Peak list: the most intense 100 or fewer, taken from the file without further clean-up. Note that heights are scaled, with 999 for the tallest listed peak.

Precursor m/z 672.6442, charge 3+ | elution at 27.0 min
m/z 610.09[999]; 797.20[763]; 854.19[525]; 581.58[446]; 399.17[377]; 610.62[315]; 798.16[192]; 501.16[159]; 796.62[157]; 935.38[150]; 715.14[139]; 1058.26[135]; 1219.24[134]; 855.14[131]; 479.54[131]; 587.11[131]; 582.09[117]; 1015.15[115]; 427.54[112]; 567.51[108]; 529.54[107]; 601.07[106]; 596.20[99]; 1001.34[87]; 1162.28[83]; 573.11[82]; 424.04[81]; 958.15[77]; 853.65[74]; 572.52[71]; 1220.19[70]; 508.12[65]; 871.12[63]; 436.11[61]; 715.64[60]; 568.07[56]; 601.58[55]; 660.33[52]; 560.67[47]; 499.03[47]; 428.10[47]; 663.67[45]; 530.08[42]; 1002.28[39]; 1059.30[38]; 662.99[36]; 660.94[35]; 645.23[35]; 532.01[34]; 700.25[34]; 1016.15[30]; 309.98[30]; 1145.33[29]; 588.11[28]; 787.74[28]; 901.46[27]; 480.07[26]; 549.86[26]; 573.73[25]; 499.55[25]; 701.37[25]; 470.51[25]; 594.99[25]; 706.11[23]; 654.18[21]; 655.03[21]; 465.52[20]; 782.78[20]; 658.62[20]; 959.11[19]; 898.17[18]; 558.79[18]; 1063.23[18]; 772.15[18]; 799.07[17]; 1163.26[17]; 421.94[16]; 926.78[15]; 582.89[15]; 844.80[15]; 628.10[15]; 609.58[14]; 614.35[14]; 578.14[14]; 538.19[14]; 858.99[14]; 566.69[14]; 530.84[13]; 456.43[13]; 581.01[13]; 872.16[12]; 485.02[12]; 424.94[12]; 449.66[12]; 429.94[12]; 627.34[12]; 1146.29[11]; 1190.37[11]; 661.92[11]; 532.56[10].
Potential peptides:
1. DVSHGEM(+15.99)VSGFGPIYNYK	95%
Calculated mass: 2014.9095 Da; Bonds covered: 10 of 17; Protein's organism: Homo sapiens; Precursor neutral mass: 2014.911 Da; Cleavage: one end was not made by the enzyme; Residues the ladder does not order: D1-V8
Fragment annotation:
y2	309.98
y6(2+)	399.17
y3	424.04
y3 isotope	424.94
y7(2+)	427.54
b8(2+)	436.11
b9(2+)	479.54
y8(2+)	501.16
b10(2+)	508.12
y9(2+)	529.54
y10(2+)	573.11
b11(2+)	581.58
y4	587.11
y4 isotope	588.11
b12-18(2+) or y16(3+)	601.07
b12(2+)	610.09
y5	700.25
b14(2+)	715.14
b15(2+)	796.62
y6	797.20
y6 isotope	798.16
b16(2+)	853.65
y7	854.19
y7 isotope	855.14
b8	871.12
b8 isotope	872.16
b17(2+)	935.38
b9	958.15
b9 isotope	959.11
y8	1001.34
y8 isotope	1002.28
b10	1015.15
b10 isotope	1016.15
y9	1058.26
y9 isotope	1059.30
y10	1145.33
y10 isotope	1146.29
b11	1162.28
b11 isotope	1163.26
b12	1219.24
b12 isotope	1220.19

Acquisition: Origin (species): Homo sapiens. The enzyme used for digestion was trypsin. For these measurements the instrument was LTQ Orbitrap Velos. MS2 resolution: low (0.5 m/z tolerance).